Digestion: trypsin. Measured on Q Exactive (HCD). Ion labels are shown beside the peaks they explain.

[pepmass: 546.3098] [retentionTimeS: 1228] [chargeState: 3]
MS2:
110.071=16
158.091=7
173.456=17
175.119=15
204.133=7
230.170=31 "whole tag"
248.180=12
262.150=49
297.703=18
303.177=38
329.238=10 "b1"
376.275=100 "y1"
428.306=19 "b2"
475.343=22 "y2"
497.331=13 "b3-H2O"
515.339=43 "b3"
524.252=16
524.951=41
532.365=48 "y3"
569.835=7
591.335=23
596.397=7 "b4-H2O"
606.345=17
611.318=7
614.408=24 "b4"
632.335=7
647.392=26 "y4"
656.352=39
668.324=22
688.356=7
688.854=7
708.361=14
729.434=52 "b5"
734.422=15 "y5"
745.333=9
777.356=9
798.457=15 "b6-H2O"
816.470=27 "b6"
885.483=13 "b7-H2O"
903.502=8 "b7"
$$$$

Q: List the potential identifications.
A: (+229.16)-VVSVDSSSDGVK(+229.16)
Chance of being right: 99%

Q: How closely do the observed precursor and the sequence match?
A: The expected m/z is 546.3101, making the error -0.6 ppm.